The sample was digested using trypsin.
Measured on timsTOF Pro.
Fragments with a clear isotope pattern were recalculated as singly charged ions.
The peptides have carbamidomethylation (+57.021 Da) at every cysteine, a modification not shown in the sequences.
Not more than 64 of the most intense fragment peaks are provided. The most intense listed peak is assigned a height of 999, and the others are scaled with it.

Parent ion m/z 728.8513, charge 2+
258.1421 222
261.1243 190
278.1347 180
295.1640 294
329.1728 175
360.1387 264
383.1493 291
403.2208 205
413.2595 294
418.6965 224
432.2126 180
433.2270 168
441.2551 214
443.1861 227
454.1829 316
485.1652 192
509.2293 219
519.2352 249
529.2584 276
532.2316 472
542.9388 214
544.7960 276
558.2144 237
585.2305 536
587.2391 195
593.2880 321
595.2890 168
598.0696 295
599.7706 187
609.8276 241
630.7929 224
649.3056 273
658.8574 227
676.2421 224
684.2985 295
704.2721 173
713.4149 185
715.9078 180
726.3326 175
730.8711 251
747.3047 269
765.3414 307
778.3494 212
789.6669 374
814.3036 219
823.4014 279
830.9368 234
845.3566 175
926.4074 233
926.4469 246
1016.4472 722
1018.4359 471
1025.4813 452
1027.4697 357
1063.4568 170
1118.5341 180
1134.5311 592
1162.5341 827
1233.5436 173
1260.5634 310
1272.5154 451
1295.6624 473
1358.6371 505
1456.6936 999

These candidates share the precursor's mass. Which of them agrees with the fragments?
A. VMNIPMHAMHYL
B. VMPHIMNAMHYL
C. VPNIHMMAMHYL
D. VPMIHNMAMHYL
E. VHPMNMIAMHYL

It's D: VPMIHNMAMHYL.

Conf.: highly likely
Identified fragments: 295.1640 [y2], 413.2595 [a4], 441.2551 [b4], 630.7929 [y10++], 765.3414 [y6], 823.4014 [b7], 1016.4472 [y8], 1025.4813 [b9], 1162.5341 [b10], 1260.5634 [y10], 1456.6936 [precursor]